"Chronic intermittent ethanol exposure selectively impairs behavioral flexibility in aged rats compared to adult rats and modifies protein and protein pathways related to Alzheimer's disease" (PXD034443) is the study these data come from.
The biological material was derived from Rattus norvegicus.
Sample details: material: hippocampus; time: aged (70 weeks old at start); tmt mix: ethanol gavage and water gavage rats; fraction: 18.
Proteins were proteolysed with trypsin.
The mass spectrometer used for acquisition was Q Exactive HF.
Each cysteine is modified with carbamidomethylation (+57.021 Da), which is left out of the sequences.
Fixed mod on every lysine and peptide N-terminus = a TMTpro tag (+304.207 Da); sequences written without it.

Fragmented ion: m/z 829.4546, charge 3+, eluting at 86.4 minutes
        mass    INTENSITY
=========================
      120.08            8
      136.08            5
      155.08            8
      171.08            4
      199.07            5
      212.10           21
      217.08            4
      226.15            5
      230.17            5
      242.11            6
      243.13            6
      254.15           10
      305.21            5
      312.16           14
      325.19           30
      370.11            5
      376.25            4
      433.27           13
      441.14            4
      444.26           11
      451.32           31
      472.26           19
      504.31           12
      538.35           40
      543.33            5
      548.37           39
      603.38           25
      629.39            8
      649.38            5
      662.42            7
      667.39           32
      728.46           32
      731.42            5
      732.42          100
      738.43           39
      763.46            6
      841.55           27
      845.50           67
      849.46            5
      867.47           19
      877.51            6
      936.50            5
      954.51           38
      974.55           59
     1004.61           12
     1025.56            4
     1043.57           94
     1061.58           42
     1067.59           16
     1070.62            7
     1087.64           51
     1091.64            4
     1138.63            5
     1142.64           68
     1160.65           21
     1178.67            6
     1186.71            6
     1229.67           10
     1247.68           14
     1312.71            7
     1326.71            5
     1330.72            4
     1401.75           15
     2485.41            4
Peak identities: 199.07 (internal-ES-H2O); 217.08 (internal-ES); 243.13 (internal-EL); 305.21 (whole tag); 376.25 (b1); 451.32 (y1); 504.31 (b2); 538.35 (y2); 603.38 (b3); 649.38 (y3-H2O); 667.39 (y3); 732.42 (b4); 738.43 (y4); 845.50 (b5); 849.46 (y5-H2O); 867.47 (y5); 936.50 (y6-H2O); 954.51 (y6); 974.55 (b6); 1043.57 (b7-H2O); 1061.58 (b7); 1067.59 (y7); 1138.63 (y8); 1142.64 (b8-H2O); 1160.65 (b8); 1229.67 (b9-H2O); 1247.68 (b9); 1326.71 (y10); 1330.72 (b10-H2O); 1401.75 (b11-H2O)
Matches:
* AQVELESVSTALSEAESK 99%
Mods: only the fixed ones
Theoretical neutral mass: 2485.3409 Da
Mass error: +0.4 ppm
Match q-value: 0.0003
Source protein: Myosin heavy chain 14 (Myh14, A0A8I6A9A3)
Protein positions: 1347-1364
Taxon: Rattus norvegicus
Neutral mass: 2485.342 Da
Stretches of unproven order: none